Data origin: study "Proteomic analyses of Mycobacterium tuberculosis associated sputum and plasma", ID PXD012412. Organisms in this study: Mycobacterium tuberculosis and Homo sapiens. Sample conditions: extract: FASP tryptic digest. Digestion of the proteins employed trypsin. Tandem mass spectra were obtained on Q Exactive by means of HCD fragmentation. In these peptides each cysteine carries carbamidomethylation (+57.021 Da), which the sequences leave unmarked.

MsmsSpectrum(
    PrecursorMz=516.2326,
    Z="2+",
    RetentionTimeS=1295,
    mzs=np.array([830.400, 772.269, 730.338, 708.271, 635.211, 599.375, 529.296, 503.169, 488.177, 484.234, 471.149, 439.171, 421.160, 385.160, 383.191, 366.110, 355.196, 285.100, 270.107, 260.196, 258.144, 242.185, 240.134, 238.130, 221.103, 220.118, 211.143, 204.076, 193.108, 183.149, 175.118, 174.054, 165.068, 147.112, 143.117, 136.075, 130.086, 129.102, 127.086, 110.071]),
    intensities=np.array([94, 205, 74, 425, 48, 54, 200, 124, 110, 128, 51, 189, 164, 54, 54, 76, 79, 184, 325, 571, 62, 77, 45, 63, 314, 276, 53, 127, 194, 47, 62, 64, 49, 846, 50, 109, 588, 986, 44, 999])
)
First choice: HM(ox)W(diox)PGDIK [fairly confident]
Modified residues: oxidation on M2 and dioxidation on W3
Monoisotopic mass: 1030.4542 Da
Precursor error: -3.5 ppm
Explained intensity: 79%
Precursor neutral mass: 1030.451 Da
Order not fixed by the main ion series: H1-M2, P4-D6
Fragment ions:
110.071 Imm-H
129.102 y1-H2O
147.112 y1
130.086 y1-NH3
260.196 y2
708.271 b6-CH4SO
270.107 PGD internal
221.103 b2-CH4SO
772.269 b6
529.296 y5
439.171 b3-CH4SO
285.100 b2
484.234 p-CH4SO^2
503.169 b3
488.177 W(diox)PGD internal
830.400 y7-CH4SO
242.185 y2-H2O
366.110 M(ox)W(diox) internal
730.338 y6-NH3
383.191 PGDI internal